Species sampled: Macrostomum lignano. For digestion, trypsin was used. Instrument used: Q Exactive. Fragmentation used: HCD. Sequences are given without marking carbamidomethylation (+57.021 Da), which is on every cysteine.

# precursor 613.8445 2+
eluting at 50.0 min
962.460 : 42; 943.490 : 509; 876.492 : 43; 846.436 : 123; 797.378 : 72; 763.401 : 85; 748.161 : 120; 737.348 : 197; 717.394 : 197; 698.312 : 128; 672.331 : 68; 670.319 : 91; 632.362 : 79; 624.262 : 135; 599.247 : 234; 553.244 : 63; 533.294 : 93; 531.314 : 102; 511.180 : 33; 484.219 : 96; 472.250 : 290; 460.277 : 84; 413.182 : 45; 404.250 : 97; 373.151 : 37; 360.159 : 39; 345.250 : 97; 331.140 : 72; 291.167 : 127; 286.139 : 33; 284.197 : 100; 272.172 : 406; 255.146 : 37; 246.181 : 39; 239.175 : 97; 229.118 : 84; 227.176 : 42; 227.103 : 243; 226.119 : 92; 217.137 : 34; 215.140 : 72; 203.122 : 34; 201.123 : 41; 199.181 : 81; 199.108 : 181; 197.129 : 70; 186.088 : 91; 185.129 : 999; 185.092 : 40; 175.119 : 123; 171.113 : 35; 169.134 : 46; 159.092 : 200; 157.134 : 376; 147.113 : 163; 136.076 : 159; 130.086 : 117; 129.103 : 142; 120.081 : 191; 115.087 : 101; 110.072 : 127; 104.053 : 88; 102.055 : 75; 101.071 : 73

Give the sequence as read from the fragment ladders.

The precursor is at m/z 613.8445, its charge is 2+, and its neutral mass is 1225.674 Da.

The y-ion series, read from the C-terminus, with a start of 19.018 (water plus a proton):
y1 147.113: +128.095 = K
y2 246.181: +99.068 = V
y3 345.250: +99.069 = V
y4 460.277: +115.027 = D
y5 531.314: +71.037 = A
y6 717.394: +186.080 = W
y7 846.436: +129.042 = E
y8 943.490: +97.054 = P
Last y ion to MH+: 283.19 = a gap, left open

b series, reading in from the N-terminus, initial value a proton (1.007):
b2 185.129: +184.122 = perhaps A + L/I (order unknown)
b3 284.197: +99.068 = V

So far the sequence reads <gap 184.122>VPEWADVVK, with masses in place of the unread parts.

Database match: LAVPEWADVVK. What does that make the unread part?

LA weighs 184.121, for the gap of 184.122.
Calculated mass 1225.671 Da; observed 1225.674 Da.

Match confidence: almost certain, 99%
Assigned peaks: 185.129 -> b2, 943.490 -> y8, 157.134 -> a2, 472.250 -> y8²⁺, 227.103 -> internal-PE, 599.247 -> internal-PEWAD, 159.092 -> W immonium, 717.394 -> y6, 199.108 -> internal-PE-CO, 147.113 -> y1, 129.103 -> y1-H2O, 698.312 -> internal-PEWADV, 846.436 -> y7, 130.086 -> y1-NH3, 531.314 -> y5, 284.197 -> b3, 345.250 -> y3, 484.219 -> internal-PEWA, 460.277 -> y4, 102.055 -> E immonium, 197.129 -> internal-VP, 169.134 -> internal-VP-CO, 413.182 -> internal-PEW, 246.181 -> y2, 373.151 -> internal-WAD, 171.113 -> internal-AV, 286.139 -> internal-ADV